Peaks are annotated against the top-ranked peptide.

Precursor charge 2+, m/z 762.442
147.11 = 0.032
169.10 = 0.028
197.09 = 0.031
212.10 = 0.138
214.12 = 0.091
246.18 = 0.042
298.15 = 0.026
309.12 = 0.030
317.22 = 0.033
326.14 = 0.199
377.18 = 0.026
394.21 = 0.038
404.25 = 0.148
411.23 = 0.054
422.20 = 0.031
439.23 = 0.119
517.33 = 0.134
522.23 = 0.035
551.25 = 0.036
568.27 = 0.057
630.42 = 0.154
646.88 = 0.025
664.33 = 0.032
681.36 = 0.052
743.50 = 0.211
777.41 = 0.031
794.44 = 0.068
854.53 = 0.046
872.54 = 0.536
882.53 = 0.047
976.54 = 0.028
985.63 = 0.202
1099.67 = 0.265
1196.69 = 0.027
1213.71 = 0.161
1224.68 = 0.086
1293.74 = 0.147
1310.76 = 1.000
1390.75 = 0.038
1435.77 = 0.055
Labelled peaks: 1310.76 y12, 872.54 y8, 1099.67 y10, 743.50 y7, 985.63 y9, 326.14 internal NPN, 1213.71 y11, 630.42 y6, 404.25 y4, 1293.74 y12-NH3, 212.10 internal NP, 517.33 y5, 439.23 internal PNNI, 214.12 b2, 568.27 internal PNNIE, 681.36 internal PNNIEL, 854.53 y8-H2O, 246.18 y2, 522.23 b5-NH3, 317.22 y3, 147.11 y1, 197.09 b2-NH3, 1196.69 y11-NH3, 646.88 y12-H2O++
Candidate: VNPNNIELIISAVK
P(correct): 0.99
PTMs: none; Explained intensity: 86%; Bond coverage: 12 of 13; Species: Staphylococcus aureus; Stretches of unproven order: V1-N2

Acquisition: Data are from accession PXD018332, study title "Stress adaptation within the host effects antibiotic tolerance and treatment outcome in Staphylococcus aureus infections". The sample was prepared from Staphylococcus aureus. Peptides were produced with trypsin as the protease. The data come from Q Exactive.